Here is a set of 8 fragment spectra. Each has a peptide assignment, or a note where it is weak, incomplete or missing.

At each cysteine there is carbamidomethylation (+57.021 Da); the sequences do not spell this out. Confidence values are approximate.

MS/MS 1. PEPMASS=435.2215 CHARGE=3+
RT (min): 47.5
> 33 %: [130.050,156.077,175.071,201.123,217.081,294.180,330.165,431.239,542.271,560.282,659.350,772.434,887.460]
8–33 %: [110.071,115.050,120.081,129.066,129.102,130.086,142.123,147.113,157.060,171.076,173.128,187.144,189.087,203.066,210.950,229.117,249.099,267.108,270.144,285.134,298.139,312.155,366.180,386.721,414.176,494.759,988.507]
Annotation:
- y1, 147.11
- y2, 294.18
- y3, 431.24
- y4, 560.28
- y5, 659.35
- y6, 772.43
- y6^2+, 386.72
- y7, 887.46
- y8, 988.51
- y8^2+, 494.76
- b2, 203.07
- y1-H2O, 129.10
- y1-NH3, 130.09
- y4-H2O, 542.27
- b3-H2O, 298.14
- a2, 175.07
- internal-SL-CO, 173.13
- internal-TD-CO, 189.09
- internal-SL, 201.12
- internal-TD, 217.08
- internal-DL, 229.12
- internal-EH-H2O, 249.10
- internal-EH, 267.11
- internal-HF, 285.13
- internal-LTD-H2O, 312.16
- internal-LTD, 330.17
- internal-EHF, 414.18
- Imm-H, 110.07
- Imm-F, 120.08
Sequence: DSLTDLVEHFK
P(correct): 99%
Next best: none close
Precursor mass error: -2.2 ppm
Share of listed intensity explained: 81%
Cleavages seen: 9 of 10
Neutral mass: 1302.643 Da

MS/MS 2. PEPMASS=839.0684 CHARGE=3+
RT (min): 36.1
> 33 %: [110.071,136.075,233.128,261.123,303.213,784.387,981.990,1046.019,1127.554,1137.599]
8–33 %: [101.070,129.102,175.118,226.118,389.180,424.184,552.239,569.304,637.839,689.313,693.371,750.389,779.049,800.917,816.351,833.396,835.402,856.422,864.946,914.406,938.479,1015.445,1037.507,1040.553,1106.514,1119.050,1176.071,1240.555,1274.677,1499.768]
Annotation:
- y1, 175.12
- y2, 303.21
- y5, 693.37
- y8, 1040.55
- y9, 1137.60
- y9^2+, 569.30
- y10, 1274.68
- y10^2+, 637.84
- y12, 1499.77
- y12^2+, 750.39
- y13^2+, 800.92
- y14^2+, 864.95
- y15^2+, 938.48
- y16^2+, 981.99
- y17^2+, 1046.02
- y18^2+, 1127.55
- y19^2+, 1176.07
- y19^3+, 784.39
- b2, 261.12
- b3, 424.18
- b4, 552.24
- b7, 914.41
- b8, 1015.45
- b10, 1240.56
- b11^2+, 689.31
- b18^2+, 1106.51
- y14-NH3^2+, 856.42
- y17-NH3^2+, 1037.51
- y18-NH3^2+, 1119.05
- a2, 233.13
- internal-PQ, 226.12
- internal-PYQ, 389.18
- Imm-Q, 101.07
- Imm-H, 110.07
- Imm-Y, 136.08
Sequence: YPYQSFQTPQHPSFLFQDKR selected as M+1
P(correct): 90%
Next best: none close
Share of listed intensity explained: 94%
Cleavages seen: 14 of 19
Neutral mass: 2514.183 Da (M+1 peak)

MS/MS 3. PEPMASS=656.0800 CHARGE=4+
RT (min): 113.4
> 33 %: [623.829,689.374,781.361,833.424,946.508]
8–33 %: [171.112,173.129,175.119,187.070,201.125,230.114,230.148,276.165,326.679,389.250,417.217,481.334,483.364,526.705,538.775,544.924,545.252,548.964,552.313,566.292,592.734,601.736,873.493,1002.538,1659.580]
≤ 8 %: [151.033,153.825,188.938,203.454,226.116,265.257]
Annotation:
- y1, 175.12
- y2, 276.17
- y3, 389.25
- y4, 552.31
- y5, 689.37
- y7, 873.49
- y8, 1002.54
- y9^2+, 566.29
- y13^2+, 781.36
- b8, 833.42
- b8^2+, 417.22
- b9, 946.51
- internal-LG, 171.11
- internal-GE, 187.07
- internal-PQ, 226.12
Sequence: VNHPQVSALLGEEDEEALHYLTR selected as M+1
P(correct): 90%
Next best: none close
Share of listed intensity explained: 54%
Cleavages seen: 11 of 22
Neutral mass: 2620.291 Da (M+1 peak)

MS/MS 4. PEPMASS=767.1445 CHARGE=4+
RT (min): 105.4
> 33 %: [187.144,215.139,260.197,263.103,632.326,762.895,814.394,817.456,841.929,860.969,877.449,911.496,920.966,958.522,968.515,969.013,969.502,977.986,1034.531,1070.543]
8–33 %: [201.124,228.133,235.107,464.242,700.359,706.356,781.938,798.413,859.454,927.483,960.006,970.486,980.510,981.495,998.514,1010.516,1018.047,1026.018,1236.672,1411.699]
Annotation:
- y2, 260.20
- y6, 632.33
- y8, 859.45
- y9, 958.52
- y13, 1411.70
- y13^2+, 706.36
- y14^2+, 762.90
- y15^2+, 798.41
- y16^2+, 841.93
- y17^2+, 877.45
- y18^2+, 920.97
- y19^2+, 977.99
- y20^2+, 1034.53
- b2, 215.14
- b7, 814.39
- b8, 927.48
- b9, 998.51
- y20-NH3^2+, 1026.02
- b9-H2O, 980.51
- b9-NH3, 981.50
- a2, 187.14
- internal-LN, 228.13
Sequence: TIQEN(deam)LNLALNSASAIGCHVVNIGAEDLK
P(correct): 40%
Next best: TIQ(deam)ENLNLALNSASAIGCHVVNIGAEDLK (confidence 40%); TIQENLN(deam)LALNSASAIGCHVVNIGAEDLK (confidence 15%)
Positional isomers that this scan does not fully resolve.
Neutral mass: 3064.549 Da

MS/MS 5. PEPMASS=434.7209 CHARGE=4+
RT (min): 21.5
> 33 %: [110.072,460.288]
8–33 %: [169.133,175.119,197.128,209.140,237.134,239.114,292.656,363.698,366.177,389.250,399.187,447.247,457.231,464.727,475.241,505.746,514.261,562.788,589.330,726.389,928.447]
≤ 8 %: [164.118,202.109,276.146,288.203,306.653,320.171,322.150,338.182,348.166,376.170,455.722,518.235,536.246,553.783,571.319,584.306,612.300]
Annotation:
- y1, 175.12
- y2, 288.20
- y3, 389.25
- y4, 460.29
- y5, 589.33
- y6, 726.39
- y6^2+, 363.70
- y8, 928.45
- y8^2+, 464.73
- y9^2+, 514.26
- y10^2+, 562.79
- b2, 237.13
- b3, 338.18
- b4, 475.24
- b5, 612.30
- b5^2+, 306.65
- b9^2+, 505.75
- y5-H2O, 571.32
- y8-H2O^2+, 455.72
- y10-H2O^2+, 553.78
- b3-H2O, 320.17
- b4-H2O, 457.23
- a2, 209.14
- a4, 447.25
- a5, 584.31
- internal-PV-CO, 169.13
- internal-PV, 197.13
- internal-TH, 239.11
- internal-THH, 376.17
- internal-PVSD, 399.19
- internal-PVSDH, 536.25
- Imm-H, 110.07
Sequence: HVTHHPVSDHEATLR
P(correct): 99%
Next best: none close
Precursor mass error: -0.3 ppm
Share of listed intensity explained: 89%
Cleavages seen: 12 of 14
Neutral mass: 1734.854 Da

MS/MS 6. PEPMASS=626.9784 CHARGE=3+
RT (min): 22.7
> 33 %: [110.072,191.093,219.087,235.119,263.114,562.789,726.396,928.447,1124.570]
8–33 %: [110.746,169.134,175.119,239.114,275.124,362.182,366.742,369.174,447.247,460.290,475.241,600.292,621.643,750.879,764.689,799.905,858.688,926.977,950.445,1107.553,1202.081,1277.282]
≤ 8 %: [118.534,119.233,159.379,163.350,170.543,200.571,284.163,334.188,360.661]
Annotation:
- y1, 175.12
- y4, 460.29
- y6, 726.40
- y8, 928.45
- y10, 1124.57
- y10^2+, 562.79
- y14^2+, 799.91
- y10-NH3, 1107.55
- b2-H2O, 263.11
- b3-H2O, 362.18
- b5-H2O, 600.29
- b6-H2O^2+, 369.17
- internal-HP, 235.12
- internal-TH, 239.11
- internal-HH, 275.12
- internal-HPV, 334.19
- internal-HVTH, 475.24
- Imm-H, 110.07
Sequence: (ac)-THVTHHPVSDHEATLR
P(correct): 90%
Next best: none close
Precursor mass error: +0.1 ppm
Share of listed intensity explained: 66%
Cleavages seen: 6 of 15
Neutral mass: 1877.913 Da

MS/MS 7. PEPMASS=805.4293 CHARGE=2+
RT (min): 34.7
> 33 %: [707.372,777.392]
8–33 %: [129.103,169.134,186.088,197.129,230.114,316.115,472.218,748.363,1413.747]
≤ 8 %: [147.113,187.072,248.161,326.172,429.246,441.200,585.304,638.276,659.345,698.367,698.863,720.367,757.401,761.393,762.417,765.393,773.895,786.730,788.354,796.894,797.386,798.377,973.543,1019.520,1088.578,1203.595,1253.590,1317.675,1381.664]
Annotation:
- y1, 147.11
- y2, 248.16
- y9, 973.54
- y10, 1088.58
- y11, 1203.60
- y13, 1413.75
- y13^2+, 707.37
- b2, 197.13
- y1-H2O, 129.10
- y13-H2O^2+, 698.37
- y13-NH3^2+, 698.86
- a2, 169.13
- internal-PLD, 326.17
- internal-PLDD, 441.20
Sequence: PVPLDDSNRPASLTK
P(correct): 90%
Next best: none close
Precursor mass error: -1.9 ppm
Share of listed intensity explained: 49%
Cleavages seen: 6 of 14
Neutral mass: 1608.844 Da

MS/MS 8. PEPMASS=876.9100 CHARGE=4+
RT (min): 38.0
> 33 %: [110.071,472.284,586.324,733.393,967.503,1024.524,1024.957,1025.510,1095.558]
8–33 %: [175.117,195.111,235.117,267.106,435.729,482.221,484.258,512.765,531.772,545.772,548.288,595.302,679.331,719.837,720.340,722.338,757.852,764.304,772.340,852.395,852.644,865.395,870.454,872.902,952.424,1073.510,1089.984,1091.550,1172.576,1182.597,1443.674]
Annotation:
- y1, 175.12
- y4, 472.28
- y5, 586.32
- y6, 733.39
- y7, 870.45
- y7^2+, 435.73
- y8, 967.50
- y8^2+, 484.26
- y9, 1024.52
- y9^2+, 512.77
- y10, 1095.56
- y10^2+, 548.29
- y11, 1182.60
- y13, 1443.67
- y13^2+, 722.34
- internal-PH, 235.12
- internal-HE, 267.11
- Imm-H, 110.07
Sequence: (ac)-LTEGLHGFHVHEFGDNTAGCTSAGPHFNPLSR
P(correct): 90%
Next best: none close
Precursor mass error: +1.2 ppm
Share of listed intensity explained: 60%
Cleavages seen: 10 of 31
Neutral mass: 3503.611 Da

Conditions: Species sampled: Homo sapiens. The technique used to fragment the peptides was HCD.